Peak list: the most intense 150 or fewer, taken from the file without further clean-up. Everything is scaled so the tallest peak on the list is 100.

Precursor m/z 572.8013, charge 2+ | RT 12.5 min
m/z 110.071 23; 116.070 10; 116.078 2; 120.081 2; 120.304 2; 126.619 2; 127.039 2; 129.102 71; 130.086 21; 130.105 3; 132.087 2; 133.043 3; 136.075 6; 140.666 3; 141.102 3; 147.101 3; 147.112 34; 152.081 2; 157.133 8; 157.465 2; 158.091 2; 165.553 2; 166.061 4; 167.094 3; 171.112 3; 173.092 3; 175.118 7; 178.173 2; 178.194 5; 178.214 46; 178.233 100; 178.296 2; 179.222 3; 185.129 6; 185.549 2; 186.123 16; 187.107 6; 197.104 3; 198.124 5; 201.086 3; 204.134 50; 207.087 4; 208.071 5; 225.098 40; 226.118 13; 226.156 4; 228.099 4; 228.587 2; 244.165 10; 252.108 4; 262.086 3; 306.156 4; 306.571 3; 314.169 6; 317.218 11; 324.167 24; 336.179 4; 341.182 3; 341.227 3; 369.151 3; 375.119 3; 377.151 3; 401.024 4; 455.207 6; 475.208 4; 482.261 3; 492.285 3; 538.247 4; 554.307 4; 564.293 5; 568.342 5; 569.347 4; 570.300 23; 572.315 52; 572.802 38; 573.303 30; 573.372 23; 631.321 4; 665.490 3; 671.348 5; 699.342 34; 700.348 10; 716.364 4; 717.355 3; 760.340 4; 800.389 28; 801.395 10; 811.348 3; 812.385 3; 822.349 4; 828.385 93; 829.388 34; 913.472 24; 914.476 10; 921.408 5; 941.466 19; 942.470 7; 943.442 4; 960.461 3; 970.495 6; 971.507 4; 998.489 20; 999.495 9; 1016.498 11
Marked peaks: y1-H2O+ 129.10, y1-NH3+ 130.09, y1-H2O+ isotope 130.11, y1+ 147.11, a2+ 157.13, b2+ 185.13, y2-H2O+ 186.12, y2-NH3+ 187.11, y2+ 204.13, y3+ 317.22, b3+ 341.23, precursor-NH3++ 564.29, b5+ 570.30, precursor++ 572.80, precursor++ isotope 573.30, a6+ 671.35, b6+ 699.34, b6+ isotope 700.35, a7+ 800.39, a7+ isotope 801.40, b7-NH3+ 811.35, b7+ 828.39, b7+ isotope 829.39, a8+ 913.47, a8+ isotope 914.48, b8+ 941.47, b8+ isotope 942.47, y8-NH3+ 943.44, y8+ 960.46, a9+ 970.50, a9+ isotope 971.51, b9+ 998.49, b9+ isotope 999.50
Leading candidate: AIRNDEELGK
Confidence: 99%
Runners-up: none in contention
Molecular formula: C47H81N15O18; Precursor error: -0.3 ppm; Matched intensity: 54%; Bonds covered: 7 of 9; Termini: one end was not made by the enzyme; Stretches of unproven order: A1-I2, N4-D5

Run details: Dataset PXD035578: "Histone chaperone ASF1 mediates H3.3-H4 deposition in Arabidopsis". Taxonomy: Arabidopsis thaliana. Sample conditions: strain: Col-0; method: IP-MS, 140 min gradient, Orbitrap. Cleavage enzyme: trypsin. Fragmentation | HCD.